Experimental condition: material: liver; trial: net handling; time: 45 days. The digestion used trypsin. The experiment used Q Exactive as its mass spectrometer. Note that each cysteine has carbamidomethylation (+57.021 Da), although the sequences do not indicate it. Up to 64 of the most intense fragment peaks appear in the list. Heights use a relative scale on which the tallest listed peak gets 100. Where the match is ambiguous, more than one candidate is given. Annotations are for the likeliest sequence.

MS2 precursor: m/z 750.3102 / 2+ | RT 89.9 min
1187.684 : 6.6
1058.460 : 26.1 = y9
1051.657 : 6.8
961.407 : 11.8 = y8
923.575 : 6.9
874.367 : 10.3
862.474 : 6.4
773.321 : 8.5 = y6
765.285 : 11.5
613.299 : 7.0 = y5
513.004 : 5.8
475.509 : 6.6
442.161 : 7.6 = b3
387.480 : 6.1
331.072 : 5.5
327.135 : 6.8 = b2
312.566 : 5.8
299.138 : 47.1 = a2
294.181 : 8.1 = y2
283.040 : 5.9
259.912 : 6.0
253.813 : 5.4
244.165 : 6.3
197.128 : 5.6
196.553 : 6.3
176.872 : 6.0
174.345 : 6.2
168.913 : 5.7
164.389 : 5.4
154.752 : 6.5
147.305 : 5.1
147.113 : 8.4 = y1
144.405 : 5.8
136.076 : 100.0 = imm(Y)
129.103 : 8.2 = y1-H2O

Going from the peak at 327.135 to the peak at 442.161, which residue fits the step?
The gap equals 115.026 and corresponds to aspartate (D), which has a residue mass of 115.027.

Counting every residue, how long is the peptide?
12 residues long.

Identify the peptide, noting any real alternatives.
1. YYDPSTCGFDFK - 0.99

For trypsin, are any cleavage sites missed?
No site was missed.

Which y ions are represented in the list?
y1, y2, y5, y6, y8 and y9.

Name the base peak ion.
What appears at m/z 136.076 is imm(Y), namely the immonium ion of tyrosine.